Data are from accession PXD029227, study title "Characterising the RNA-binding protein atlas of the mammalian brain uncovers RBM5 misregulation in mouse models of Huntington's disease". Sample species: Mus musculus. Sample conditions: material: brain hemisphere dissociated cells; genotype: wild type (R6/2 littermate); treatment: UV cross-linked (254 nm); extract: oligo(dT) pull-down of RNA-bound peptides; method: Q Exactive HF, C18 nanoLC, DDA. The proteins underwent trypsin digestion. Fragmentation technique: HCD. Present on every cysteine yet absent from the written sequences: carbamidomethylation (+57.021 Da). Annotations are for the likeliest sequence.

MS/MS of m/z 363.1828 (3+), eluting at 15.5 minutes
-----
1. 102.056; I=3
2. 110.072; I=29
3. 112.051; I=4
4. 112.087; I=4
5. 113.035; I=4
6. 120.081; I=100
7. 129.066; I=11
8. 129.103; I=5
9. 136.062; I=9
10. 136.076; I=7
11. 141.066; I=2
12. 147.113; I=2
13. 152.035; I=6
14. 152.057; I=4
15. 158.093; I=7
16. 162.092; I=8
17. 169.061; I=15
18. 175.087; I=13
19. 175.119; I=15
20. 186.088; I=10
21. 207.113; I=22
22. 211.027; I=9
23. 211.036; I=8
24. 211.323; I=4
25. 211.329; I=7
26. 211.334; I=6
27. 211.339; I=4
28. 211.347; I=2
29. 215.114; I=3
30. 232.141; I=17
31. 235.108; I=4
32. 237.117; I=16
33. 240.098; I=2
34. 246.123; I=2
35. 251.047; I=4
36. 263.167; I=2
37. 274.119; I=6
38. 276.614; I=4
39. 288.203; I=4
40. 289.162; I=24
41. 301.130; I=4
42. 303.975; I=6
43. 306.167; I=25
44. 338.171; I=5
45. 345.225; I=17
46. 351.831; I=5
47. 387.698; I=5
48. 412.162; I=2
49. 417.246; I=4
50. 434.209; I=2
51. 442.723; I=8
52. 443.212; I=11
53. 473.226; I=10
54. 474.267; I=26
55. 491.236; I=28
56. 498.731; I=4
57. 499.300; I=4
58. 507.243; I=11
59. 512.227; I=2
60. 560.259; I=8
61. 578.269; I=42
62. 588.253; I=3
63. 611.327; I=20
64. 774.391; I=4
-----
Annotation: imm(E) 102.056, imm(H) 110.072, imm(R-NH3) 112.087, imm(Y) 136.076, a_2+ 158.093, b_2-NH3+ 169.061, y_1+ 175.119, b_2+ 186.088, y_2-NH3+ 215.114, y_2+ 232.141, y_5++ 306.167, y_3+ 345.225, y_6++ 387.698, y_7-H2O++ 442.723, y_7-NH3++ 443.212, y_4+ 474.267, y_8-NH3++ 507.243, y_5+ 611.327, y_6+ 774.391
Match: GQQYHEIGR
Confidence in the match: confident
Also possible: n/a
Error: +5.4 ppm | Intensity explained: 36% | Bonds covered: 7 of 8 | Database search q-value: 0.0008 | Measured neutral mass: 1086.527 Da